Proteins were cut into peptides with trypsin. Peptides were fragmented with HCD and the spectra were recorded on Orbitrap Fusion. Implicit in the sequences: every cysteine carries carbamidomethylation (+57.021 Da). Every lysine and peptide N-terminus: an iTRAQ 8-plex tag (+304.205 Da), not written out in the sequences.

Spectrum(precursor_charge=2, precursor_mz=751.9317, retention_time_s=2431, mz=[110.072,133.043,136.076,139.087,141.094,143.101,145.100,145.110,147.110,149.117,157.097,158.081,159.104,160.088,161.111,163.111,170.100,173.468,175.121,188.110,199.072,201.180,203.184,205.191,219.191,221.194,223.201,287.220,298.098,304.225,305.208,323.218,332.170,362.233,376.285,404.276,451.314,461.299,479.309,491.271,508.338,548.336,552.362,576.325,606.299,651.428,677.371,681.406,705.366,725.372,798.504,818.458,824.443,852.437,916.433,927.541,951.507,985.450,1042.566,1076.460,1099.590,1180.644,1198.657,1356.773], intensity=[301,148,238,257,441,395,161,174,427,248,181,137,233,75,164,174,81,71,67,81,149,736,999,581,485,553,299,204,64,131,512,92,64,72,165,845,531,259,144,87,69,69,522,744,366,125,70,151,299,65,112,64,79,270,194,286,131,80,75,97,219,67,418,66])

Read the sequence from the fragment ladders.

The neutral mass of the precursor (m/z 751.9317, 2+) is 1501.849 Da.

y series (read from the C-terminus; start 19.018, water plus a proton):
y1 451.314: +432.296 = K(+304.21)
y2 552.362: +101.048 = T
y3 651.428: +99.066 = V
y4 798.504: +147.076 = F
y5 927.541: +129.037 = E
y6 1042.566: +115.025 = a gap consistent with D
y7 1099.590: +57.024 = G
Delta mass, final y ion to intact peptide (MH+): 403.27 = V with the terminal +304.21

b series read N-terminus first; origin at a proton (1.007):
b1 404.276: +403.269 = V with the terminal +304.21
b2 461.299: +57.023 = G
b3 576.325: +115.026 = a gap consistent with D
b4 705.366: +129.041 = E
b5 852.437: +147.071 = F
b6 951.507: +99.070 = V
Spacing between the final b ion and MH+ minus water: 533.34 = tentatively K(+304.21) + T, order unknown

That gives VG<gap 115.026>EFVTK; these steps do not settle the rest.

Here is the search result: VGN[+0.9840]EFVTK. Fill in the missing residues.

115.026: N[+0.9840], 115.027 by calculation
Total: 1501.860 Da calculated, 1501.849 Da from the precursor.

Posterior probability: 0.99
Peak annotations: y1 = 451.314; y2 = 552.362; y3 = 651.428; y4 = 798.504; y5 = 927.541; y6 = 1042.566; y7 = 1099.590; b1 = 404.276; b2 = 461.299; b3 = 576.325; b4 = 705.366; b5 = 852.437; b6 = 951.507; a1 = 376.285; a3 = 548.336; a4 = 677.371; a5 = 824.443